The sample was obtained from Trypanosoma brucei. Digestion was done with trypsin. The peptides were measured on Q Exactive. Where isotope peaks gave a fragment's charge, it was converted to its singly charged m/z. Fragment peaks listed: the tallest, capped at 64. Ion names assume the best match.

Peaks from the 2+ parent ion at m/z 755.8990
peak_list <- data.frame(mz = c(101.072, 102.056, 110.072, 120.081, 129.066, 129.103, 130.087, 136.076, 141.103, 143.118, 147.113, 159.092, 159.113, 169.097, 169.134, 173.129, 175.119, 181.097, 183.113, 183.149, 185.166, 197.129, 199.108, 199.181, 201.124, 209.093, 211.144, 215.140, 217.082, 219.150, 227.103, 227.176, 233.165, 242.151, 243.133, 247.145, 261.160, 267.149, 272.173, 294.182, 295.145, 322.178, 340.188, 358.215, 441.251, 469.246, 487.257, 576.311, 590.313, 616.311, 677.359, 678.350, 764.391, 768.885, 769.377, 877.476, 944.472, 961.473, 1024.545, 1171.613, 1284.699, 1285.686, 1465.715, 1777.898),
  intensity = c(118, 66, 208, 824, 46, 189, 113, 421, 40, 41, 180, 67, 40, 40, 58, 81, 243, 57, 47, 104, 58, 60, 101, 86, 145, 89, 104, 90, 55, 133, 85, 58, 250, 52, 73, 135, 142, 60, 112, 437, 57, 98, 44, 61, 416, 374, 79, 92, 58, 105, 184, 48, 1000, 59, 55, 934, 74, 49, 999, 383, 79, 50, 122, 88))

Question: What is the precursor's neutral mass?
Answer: The m/z less the proton mass (1.00728), all multiplied by 2, is 1509.783 Da.

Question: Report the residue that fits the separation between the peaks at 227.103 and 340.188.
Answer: The interval measures 113.085 and matches leucine or isoleucine (L/I), residue mass 113.084.

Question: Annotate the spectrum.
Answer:
102.06	a(1)
120.08	Imm-F
173.13	internal LS-CO
175.12	y(1)
183.11	internal LS-H2O
183.15	internal PL-CO
199.11	a(2)
201.12	internal LS
209.09	b(2)-H2O
211.14	internal PL
227.10	b(2)
233.17	internal LF-CO
261.16	internal LF
267.15	internal FF-CO
295.15	internal FF
322.18	b(3)-H2O
340.19	b(3)
358.22	internal PLF
469.25	b(4)-H2O
487.26	b(4)
576.31	y(5)
616.31	b(5)-H2O
677.36	y(6)
764.39	y(7)
877.48	y(8)
1024.55	y(9)
1171.61	y(10)
1284.70	y(11)

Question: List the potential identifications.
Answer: EPLFFLSTTNSVR (confidence 0.99)

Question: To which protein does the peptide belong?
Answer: Ribosome biogenesis protein BOP1 homolog (Tb11.02.4620, Q384Z1), residues 627 to 639.

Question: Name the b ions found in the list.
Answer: b2, b3 and b4.